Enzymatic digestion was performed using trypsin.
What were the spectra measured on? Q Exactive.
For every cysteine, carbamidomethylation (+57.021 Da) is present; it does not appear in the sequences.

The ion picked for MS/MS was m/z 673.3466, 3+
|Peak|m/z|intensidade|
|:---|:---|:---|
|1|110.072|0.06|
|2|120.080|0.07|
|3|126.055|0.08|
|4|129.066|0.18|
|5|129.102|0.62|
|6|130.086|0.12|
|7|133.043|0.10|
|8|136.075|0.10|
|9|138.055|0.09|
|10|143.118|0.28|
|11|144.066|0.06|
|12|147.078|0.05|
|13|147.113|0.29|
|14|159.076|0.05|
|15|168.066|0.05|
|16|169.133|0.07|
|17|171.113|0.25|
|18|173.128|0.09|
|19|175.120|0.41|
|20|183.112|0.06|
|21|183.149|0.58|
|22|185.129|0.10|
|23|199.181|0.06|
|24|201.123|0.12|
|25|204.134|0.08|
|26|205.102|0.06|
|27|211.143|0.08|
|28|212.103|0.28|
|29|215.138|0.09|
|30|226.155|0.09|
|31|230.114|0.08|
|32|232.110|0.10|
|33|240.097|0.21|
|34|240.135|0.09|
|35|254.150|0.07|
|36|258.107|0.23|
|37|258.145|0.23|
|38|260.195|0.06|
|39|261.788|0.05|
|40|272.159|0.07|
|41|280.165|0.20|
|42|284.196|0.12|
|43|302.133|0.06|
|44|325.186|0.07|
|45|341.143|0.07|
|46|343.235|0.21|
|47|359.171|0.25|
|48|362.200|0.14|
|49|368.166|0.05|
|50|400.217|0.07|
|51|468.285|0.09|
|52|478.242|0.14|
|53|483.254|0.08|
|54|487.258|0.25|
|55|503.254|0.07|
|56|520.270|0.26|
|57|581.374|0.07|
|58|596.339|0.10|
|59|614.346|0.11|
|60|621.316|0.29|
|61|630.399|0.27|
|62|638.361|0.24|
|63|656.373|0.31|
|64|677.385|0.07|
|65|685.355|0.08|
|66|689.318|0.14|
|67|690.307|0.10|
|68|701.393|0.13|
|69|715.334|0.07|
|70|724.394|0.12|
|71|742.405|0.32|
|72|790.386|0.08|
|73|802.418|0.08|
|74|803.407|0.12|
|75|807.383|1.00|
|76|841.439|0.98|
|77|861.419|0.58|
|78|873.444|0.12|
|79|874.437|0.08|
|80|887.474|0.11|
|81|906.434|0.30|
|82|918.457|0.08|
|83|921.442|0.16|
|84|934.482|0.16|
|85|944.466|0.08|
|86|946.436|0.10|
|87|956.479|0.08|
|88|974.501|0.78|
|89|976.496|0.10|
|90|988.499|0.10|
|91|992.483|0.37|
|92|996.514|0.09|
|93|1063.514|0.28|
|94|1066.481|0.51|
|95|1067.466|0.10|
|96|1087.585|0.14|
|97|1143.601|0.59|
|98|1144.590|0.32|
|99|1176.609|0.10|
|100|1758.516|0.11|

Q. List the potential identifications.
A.
#1 TGIQTLQPICVGETGTSQK - 0.99

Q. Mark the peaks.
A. y8 807.383; y1-H2O 129.102; y10 1066.481; b7 742.405; y9 906.434; y1 147.113; y6 621.316; y5 520.270; y2-NH3 258.145; y3 362.200; y1-NH3 130.086; b7-H2O 724.394; b6 614.346; immonium C(cam) 133.043; b6-H2O 596.339; b5-H2O 483.254; b3-H2O 254.150; b3 272.159; y5-NH3 503.254; b4 400.217; b2 159.076

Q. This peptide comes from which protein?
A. OBP16 (Obp16, A0A8U0WQ98), residues 24 to 42.

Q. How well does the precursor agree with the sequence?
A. The calculated m/z is 673.3456, so the error is +1.5 ppm.

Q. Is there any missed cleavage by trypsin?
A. It has none.

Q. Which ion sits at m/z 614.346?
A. Ion: b6. m/z: 614.346. Corresponds to the first 6 residues (TGIQTL), charge 1+.